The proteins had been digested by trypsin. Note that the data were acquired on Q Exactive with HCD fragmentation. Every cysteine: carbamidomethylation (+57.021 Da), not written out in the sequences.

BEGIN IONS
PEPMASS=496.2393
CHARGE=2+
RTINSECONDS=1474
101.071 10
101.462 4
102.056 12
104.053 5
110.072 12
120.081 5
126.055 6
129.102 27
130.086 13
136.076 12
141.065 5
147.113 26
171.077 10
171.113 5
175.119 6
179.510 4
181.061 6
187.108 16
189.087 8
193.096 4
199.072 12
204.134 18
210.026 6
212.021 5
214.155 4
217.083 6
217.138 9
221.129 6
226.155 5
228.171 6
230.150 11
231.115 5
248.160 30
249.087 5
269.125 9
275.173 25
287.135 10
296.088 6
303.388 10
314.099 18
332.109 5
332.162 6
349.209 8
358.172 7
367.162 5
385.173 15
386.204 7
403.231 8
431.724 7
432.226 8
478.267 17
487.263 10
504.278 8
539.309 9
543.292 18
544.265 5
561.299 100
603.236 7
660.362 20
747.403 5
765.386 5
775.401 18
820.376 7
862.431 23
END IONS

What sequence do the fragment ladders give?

Neutral precursor mass: 990.464 Da, from m/z 496.2393 at charge 2+.

From a start of water plus a proton (19.018), the y ions read from the C-terminal end:
y1 147.113: +128.095 = K
y2 204.134: +57.021 = G
y3 275.173: +71.039 = A
y4 403.231: +128.058 = Q
y5 504.278: +101.047 = T
y6 561.299: +57.021 = G
y7 660.362: +99.063 = V
y8 775.401: +115.039 = D
y9 862.431: +87.030 = S
Delta mass, final y ion to intact peptide (MH+): 129.04 = E

Stepping through the b ions from the N-terminus, beginning from a proton (1.007):
b2 217.083: +216.076 = tentatively D + T, or E + S, order unknown
b3 332.109: +115.026 = D

The assignment is ESDVGTQAGK, and calculation gives its mass as 990.462 Da.

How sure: 99%
Annotated peaks: 147.11 is y1, 204.13 is y2, 275.17 is y3, 403.23 is y4, 504.28 is y5, 561.30 is y6, 660.36 is y7, 775.40 is y8, 862.43 is y9, 431.72 is y9(2+), 217.08 is b2, 332.11 is b3, 129.10 is y1-H2O, 130.09 is y1-NH3, 187.11 is y2-NH3, 386.20 is y4-NH3, 543.29 is y6-H2O, 544.27 is y6-NH3, 199.07 is b2-H2O, 314.10 is b3-H2O, 102.06 is a1, 189.09 is a2, 269.13 is int. GTQ-H2O, 287.14 is int. GTQ, 358.17 is int. GTQA, 101.07 is imm(Q)